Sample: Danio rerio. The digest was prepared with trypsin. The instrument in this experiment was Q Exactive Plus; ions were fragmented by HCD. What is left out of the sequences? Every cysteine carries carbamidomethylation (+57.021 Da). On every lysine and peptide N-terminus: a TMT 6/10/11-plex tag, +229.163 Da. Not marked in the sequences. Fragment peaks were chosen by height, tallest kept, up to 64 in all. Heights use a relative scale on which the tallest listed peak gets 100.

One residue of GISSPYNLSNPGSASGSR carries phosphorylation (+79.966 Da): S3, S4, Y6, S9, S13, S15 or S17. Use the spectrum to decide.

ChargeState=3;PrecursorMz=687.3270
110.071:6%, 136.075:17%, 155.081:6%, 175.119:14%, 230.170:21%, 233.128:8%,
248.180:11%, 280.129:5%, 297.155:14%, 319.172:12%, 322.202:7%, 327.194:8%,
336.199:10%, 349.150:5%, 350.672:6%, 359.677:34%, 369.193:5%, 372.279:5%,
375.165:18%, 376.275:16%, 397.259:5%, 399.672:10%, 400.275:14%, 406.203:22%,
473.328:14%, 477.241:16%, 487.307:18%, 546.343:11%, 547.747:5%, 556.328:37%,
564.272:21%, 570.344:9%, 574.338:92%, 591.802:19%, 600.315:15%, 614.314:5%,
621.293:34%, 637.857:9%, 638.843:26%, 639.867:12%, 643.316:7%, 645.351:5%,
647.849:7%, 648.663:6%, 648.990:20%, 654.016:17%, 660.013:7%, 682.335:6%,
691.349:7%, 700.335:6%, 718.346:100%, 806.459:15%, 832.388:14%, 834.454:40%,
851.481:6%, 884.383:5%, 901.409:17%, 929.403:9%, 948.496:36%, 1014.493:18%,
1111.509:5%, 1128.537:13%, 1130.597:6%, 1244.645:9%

The modification resides on S9; written in full, GISSPYNLS(ph)NPGSASGSR. b(6) at 834.454 and b(7) at 948.496 will fit S9 but will not fit Y6. Take y(8)(2+) at 359.677, y(7) at 621.293 and y(8) at 718.346: this evidence fits S9 and not S13. Modification at S9 explains b(4) at 574.338, b(6) at 834.454 and b(7) at 948.496; modification at S4 does not.

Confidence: very high, 99%
Assignments:
175.12 y(1)
319.17 y(3)
406.20 y(4)
477.24 y(5)
564.27 y(6)
621.29 y(7)
718.35 y(8)
359.68 y(8)(2+)
832.39 y(9)
400.28 b(2)
487.31 b(3)
574.34 b(4)
834.45 b(6)
948.50 b(7)
700.34 y(8)-H2O
350.67 y(8)-H2O(2+)
901.41 y(10)-H3PO4
1014.49 y(11)-H3PO4
1128.54 y(12)-H3PO4
556.33 b(4)-H2O
1130.60 b(9)-H3PO4
1244.65 b(10)-H3PO4
372.28 a(2)
546.34 a(4)
806.46 a(6)
155.08 int. PG
375.17 int. PYN
136.08 Y immonium
230.17 cleaved tag